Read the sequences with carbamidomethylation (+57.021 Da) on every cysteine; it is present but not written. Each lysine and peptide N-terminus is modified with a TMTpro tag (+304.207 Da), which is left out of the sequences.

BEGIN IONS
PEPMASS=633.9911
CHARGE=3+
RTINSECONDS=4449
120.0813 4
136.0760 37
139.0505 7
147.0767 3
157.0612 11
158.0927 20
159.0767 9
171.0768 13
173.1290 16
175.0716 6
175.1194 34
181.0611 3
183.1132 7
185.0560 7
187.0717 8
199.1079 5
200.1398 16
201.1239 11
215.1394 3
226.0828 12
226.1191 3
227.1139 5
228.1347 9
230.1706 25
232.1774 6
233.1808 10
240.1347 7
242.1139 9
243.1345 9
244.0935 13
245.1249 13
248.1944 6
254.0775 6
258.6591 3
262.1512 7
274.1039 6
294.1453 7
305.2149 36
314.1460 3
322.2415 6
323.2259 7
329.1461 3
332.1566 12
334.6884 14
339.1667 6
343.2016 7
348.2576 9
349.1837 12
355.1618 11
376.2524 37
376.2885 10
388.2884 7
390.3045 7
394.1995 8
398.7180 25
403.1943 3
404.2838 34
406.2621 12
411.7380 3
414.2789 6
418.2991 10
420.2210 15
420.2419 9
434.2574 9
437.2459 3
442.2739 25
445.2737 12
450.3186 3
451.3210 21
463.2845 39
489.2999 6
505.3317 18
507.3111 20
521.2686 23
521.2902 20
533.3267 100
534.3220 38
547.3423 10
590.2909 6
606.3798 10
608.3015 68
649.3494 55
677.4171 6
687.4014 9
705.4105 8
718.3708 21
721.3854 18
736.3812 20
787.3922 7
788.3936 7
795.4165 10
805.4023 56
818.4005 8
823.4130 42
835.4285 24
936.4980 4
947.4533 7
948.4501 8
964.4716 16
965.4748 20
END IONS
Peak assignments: 147.08 -> int(SS-28); 157.06 -> int(SS-18); 158.09 -> y1-17; 159.08 -> int(SA); 173.13 -> int(SL-28); 175.07 -> int(SS); 175.12 -> y1; 183.11 -> int(SL-18); 187.07 -> int(AD); 200.14 -> int(NL-28); 201.12 -> int(SL); 215.14 -> int(LE-28); 226.08 -> int(EN-18); 228.13 -> int(NL); 243.13 -> int(LE); 244.09 -> int(EN); 245.12 -> y2-17; 262.15 -> y2; 274.10 -> int(SAD); 305.21 -> cleaved tag; 332.16 -> y3-17; 348.26 -> a1; 349.18 -> y3; 376.25 -> b1; 403.19 -> y4-17; 420.22 -> y4; 445.27 -> b2-18; 463.28 -> b2; 521.27 -> y5; 534.32 -> b3; 590.29 -> y6-18; 608.30 -> y6; 649.35 -> b4; 718.37 -> b5-18; 721.39 -> y7; 736.38 -> b5; 795.42 -> a6; 805.40 -> b6-18; 818.40 -> y8-17; 823.41 -> b6; 835.43 -> y8; 936.50 -> b7; 947.45 -> y9-17; 948.45 -> y9-17 M+1; 964.47 -> y9
Assignment: ASADSSLENLSTASSR (0.99)
Mods: only the fixed ones; Elemental formula: C70[13C]7H131N21[15N]2O32; Calculated mass: 1898.9506 Da; Error: +0.5 ppm; Intensity explained: 55%; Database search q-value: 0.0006; Measured neutral mass: 1898.951 Da; Residues whose order the peaks leave open: none

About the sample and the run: Source organism: Rattus norvegicus. The sample: material: whole brain. Digestion of the proteins employed trypsin. MS2 spectra: HCD, acquired on Orbitrap Fusion.